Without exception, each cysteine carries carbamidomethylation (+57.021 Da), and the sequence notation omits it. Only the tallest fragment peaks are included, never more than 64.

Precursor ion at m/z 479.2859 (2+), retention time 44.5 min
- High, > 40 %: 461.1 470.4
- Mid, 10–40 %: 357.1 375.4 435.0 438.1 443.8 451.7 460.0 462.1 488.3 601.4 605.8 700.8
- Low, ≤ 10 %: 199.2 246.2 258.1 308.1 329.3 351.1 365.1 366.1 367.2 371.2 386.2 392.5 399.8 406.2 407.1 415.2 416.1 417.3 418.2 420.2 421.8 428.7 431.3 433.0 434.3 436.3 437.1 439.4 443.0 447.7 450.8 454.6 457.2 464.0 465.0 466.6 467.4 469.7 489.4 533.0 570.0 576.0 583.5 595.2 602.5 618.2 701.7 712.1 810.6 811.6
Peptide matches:
- AGEVLIEVK | 99%
Calculated monoisotopic mass: 956.5542 Da
Precursor error: +3.1 ppm
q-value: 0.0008
Measured neutral mass: 956.557 Da
Residues the ladder does not order: G2-E3, V8-K9
Assignments:
* 601.4 = y_5
* 488.3 = y_4
* 700.8 = y_6
* 357.1 = b_4
* 375.4 = y_3
* 435.0 = y_8-H2O 2+
* 443.8 = y_8 2+
* 351.1 = y_6 2+
* 258.1 = b_3
* 602.5 = y_5 M+1
* 246.2 = y_2
* 489.4 = y_4 M+1
* 701.7 = y_6 M+1

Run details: The digest was prepared with trypsin. Acquired on LTQ Orbitrap Elite. Fragment masses are of low resolution, good to about 0.5 m/z.